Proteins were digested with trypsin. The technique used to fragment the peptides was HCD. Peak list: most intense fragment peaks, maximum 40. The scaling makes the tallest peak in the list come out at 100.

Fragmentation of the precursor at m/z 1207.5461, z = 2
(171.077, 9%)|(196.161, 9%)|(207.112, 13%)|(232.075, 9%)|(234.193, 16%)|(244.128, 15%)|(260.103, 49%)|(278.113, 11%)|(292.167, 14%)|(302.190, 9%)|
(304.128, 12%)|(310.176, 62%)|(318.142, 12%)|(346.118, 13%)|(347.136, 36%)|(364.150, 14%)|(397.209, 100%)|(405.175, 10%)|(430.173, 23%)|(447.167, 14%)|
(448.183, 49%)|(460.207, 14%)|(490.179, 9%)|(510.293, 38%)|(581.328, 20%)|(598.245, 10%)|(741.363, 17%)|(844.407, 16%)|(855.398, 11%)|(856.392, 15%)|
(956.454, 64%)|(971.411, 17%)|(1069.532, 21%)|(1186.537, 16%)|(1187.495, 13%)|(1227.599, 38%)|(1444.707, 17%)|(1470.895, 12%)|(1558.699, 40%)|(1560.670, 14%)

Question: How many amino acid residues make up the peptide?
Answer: Length: 21 residues.

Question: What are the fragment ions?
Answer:
m/z 310.176: y2 +YK
m/z 397.209: y3 +S
m/z 510.293: y4 +L
m/z 581.328: y5 +A
m/z 741.363: y6 +C[+57.0215]
m/z 855.398: y7 +N
m/z 956.454: y8 +T
m/z 1069.532: y9 +I
m/z 1227.599: y11 +SA
m/z 1558.699: y14 +DTD
m/z 278.113: b2 +[+43.0058]-SF
m/z 856.392: b7
m/z 971.411: b8 +D
m/z 1187.495: b10 +TD
m/z 292.167: y2-H2O
m/z 260.103: b2-H2O
m/z 347.136: b3-H2O
m/z 448.183: b4-H2O
m/z 232.075: internal C[+57.0215]A
m/z 244.128: internal DK
m/z 346.118: internal NC[+57.0215]A
m/z 364.150: internal TFD
m/z 447.167: internal TNC[+57.0215]A
m/z 460.207: internal DKDT

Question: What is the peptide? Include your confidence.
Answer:
* [+43.0058]-SFSTFDKDTDSAITNC[+57.0215]ALSYK - confident

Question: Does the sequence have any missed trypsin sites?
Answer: The enzyme failed to cut after K7, giving a count of 1.

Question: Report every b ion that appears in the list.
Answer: b2, b7, b8 and b10.

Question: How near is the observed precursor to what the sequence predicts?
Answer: The expected m/z is 1207.5445, making the error +1.4 ppm.